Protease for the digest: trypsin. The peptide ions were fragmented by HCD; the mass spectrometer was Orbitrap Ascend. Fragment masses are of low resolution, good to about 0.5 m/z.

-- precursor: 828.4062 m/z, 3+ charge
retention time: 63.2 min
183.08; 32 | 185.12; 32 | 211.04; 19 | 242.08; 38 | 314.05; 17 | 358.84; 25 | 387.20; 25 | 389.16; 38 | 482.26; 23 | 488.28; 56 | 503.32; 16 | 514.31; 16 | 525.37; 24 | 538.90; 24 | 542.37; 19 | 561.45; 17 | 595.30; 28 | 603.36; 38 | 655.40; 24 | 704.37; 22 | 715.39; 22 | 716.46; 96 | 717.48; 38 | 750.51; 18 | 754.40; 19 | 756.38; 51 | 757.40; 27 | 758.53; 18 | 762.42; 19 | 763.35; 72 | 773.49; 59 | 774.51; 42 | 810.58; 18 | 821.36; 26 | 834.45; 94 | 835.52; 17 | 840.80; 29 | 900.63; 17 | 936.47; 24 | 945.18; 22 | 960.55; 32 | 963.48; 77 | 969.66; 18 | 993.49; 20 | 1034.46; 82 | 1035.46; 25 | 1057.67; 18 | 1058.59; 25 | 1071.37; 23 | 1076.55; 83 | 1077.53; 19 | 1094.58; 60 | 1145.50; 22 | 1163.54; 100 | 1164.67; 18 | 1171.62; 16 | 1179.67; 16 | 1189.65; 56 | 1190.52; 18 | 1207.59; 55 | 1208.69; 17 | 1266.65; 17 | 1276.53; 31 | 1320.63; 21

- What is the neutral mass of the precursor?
  2482.197 Da, where the mass equals 3 times (m/z − 1.00728).

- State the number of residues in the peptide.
  Residues: 23.

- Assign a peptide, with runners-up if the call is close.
  AVVELHTADGTLIEAEAC(+57.02)DVGFR(+10.01), 0.99

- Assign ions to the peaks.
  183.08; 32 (unassigned) | 185.12; 32 (y1) | 211.04; 19 (unassigned) | 242.08; 38 (a3) | 314.05; 17 (unassigned) | 358.84; 25 (unassigned) | 387.20; 25 (unassigned) | 389.16; 38 (y3) | 482.26; 23 (y8++) | 488.28; 56 (y4) | 503.32; 16 (unassigned) | 514.31; 16 (unassigned) | 525.37; 24 (unassigned) | 538.90; 24 (b11-H2O++) | 542.37; 19 (unassigned) | 561.45; 17 (unassigned) | 595.30; 28 (b12-H2O++) | 603.36; 38 (y5) | 655.40; 24 (unassigned) | 704.37; 22 (unassigned) | 715.39; 22 (unassigned) | 716.46; 96 (b14-H2O++) | 717.48; 38 (unassigned) | 750.51; 18 (b7) | 754.40; 19 (unassigned) | 756.38; 51 (unassigned) | 757.40; 27 (unassigned) | 758.53; 18 (unassigned) | 762.42; 19 (unassigned) | 763.35; 72 (y6) | 773.49; 59 (unassigned) | 774.51; 42 (unassigned) | 810.58; 18 (unassigned) | 821.36; 26 (b8) | 834.45; 94 (y7) | 835.52; 17 (y7 isotope) | 840.80; 29 (unassigned) | 900.63; 17 (unassigned) | 936.47; 24 (b9) | 945.18; 22 (unassigned) | 960.55; 32 (unassigned) | 963.48; 77 (y8) | 969.66; 18 (unassigned) | 993.49; 20 (b10) | 1034.46; 82 (y9) | 1035.46; 25 (y9 isotope) | 1057.67; 18 (unassigned) | 1058.59; 25 (unassigned) | 1071.37; 23 (unassigned) | 1076.55; 83 (b21++) | 1077.53; 19 (unassigned) | 1094.58; 60 (b11) | 1145.50; 22 (y10-H2O) | 1163.54; 100 (y10) | 1164.67; 18 (y10 isotope) | 1171.62; 16 (unassigned) | 1179.67; 16 (unassigned) | 1189.65; 56 (b12-H2O) | 1190.52; 18 (b12-H2O isotope) | 1207.59; 55 (b12) | 1208.69; 17 (b12 isotope) | 1266.65; 17 (unassigned) | 1276.53; 31 (y11) | 1320.63; 21 (b13)

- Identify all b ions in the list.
  b7, b8, b9, b10, b11, b12, b13 and b21.